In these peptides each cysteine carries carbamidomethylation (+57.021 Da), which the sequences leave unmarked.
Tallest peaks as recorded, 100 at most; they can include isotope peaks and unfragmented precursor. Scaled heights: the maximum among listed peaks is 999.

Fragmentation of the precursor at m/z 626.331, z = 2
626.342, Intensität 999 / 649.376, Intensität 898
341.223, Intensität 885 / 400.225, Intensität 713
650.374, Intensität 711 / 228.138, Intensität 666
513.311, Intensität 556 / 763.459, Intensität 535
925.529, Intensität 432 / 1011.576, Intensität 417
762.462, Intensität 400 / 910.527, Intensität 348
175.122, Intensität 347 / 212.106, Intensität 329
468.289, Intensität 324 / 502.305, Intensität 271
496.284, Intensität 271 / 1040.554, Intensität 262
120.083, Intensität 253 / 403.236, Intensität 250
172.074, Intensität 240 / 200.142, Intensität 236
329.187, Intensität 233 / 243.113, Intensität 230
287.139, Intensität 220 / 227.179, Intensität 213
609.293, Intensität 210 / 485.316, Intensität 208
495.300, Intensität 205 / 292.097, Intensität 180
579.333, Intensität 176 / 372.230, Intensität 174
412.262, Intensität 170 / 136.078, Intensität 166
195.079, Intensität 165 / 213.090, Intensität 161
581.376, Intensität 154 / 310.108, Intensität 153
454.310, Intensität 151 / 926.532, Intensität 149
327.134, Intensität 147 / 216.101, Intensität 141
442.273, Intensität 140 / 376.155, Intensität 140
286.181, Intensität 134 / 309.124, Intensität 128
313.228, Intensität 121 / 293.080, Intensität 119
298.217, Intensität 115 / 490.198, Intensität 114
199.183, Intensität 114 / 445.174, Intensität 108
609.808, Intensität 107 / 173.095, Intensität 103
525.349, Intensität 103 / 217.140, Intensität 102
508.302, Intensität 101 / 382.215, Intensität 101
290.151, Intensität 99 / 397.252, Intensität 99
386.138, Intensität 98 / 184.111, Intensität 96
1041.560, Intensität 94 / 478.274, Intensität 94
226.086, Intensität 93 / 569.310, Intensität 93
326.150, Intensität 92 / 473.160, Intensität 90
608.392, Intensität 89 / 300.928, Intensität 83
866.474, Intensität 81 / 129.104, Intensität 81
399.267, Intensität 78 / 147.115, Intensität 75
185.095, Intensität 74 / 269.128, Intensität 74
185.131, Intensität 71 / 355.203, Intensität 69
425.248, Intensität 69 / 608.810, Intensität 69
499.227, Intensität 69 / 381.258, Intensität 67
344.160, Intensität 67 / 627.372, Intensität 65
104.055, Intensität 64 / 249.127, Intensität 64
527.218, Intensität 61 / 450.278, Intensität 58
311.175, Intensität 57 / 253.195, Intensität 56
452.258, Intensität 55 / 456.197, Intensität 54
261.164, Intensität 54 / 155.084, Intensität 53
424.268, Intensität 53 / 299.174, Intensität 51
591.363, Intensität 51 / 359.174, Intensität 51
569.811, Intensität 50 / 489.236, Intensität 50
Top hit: NPDYIFVIDR 99%
PTMs: none | Chemical formula: C58H86N14O17 | Calculated mass: 1250.6295 Da | Share of listed intensity explained: 31% | Measured neutral mass: 1250.647 Da | Order not fixed by the main ion series: none
Peak annotations:
175.12,y1
290.15,y2
403.24,y3
502.31,y4
649.38,y5
762.46,y6
925.53,y7
1040.55,y8
569.31,y9^2+
212.11,b2
327.13,b3
490.20,b4
195.08,b2-NH3
309.12,b3-H2O
310.11,b3-NH3
184.11,a2
376.16,internal PDY
120.08,imm F
136.08,imm Y
569.81,y9^2+ iso1
650.37,y5 iso1
926.53,y7 iso1
1041.56,y8 iso1

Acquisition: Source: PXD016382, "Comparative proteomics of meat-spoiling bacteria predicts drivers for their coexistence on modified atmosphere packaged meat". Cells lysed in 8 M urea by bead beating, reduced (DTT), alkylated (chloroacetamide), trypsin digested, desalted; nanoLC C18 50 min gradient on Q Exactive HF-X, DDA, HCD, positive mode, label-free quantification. Conditions of this sample: material: bacterial cells; medium: meat simulation medium; time: exponential growth phase. Enzymatic digestion was performed using trypsin. Note that the data were acquired on Q Exactive HF-X with HCD fragmentation.